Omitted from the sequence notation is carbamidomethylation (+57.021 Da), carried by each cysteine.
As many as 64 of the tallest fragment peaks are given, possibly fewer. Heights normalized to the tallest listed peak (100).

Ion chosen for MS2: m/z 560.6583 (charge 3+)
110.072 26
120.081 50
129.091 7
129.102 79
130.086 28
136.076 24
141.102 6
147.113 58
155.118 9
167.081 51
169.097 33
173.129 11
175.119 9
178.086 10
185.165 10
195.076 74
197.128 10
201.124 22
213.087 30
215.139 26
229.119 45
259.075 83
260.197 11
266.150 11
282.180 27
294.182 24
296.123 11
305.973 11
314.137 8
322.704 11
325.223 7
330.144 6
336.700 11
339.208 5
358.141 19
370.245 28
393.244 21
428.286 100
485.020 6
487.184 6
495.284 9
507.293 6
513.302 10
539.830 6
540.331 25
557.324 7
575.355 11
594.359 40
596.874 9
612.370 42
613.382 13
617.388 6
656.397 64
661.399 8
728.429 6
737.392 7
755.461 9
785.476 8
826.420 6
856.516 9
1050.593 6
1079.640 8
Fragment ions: 428.286 y4 | 129.102 y1-H2O | 656.397 y6 | 147.113 y1 | 612.370 b6 | 594.359 b6-H2O | 370.245 int KAAV | 130.086 y1-NH3 | 282.180 int PAL | 215.139 a2 | 260.197 y2 | 513.302 b5 | 495.284 b5-H2O | 856.516 y8 | 755.461 y7 | 557.324 y5 | 1050.593 y10-H2O
Best hit: ELKAAVPDTVVEPALK (very strong, 99%)
Theoretical neutral mass: 1678.9505 Da
Precursor mass error: +1.5 ppm
Intensity explained: 41%
Bonds covered: 9 of 15
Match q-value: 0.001
From protein: Villin-1 (VIL1, P09327)
Protein's organism: Homo sapiens

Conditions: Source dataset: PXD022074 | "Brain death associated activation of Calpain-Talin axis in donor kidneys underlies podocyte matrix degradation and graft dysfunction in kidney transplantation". The sample comes from Homo sapiens. Conditions of this sample: run type: fraction series; material: kidney cortex biopsy, pooled; fraction: gel slice 08. Proteolytic enzyme: trypsin. Mass spectrometer used: Q Exactive HF.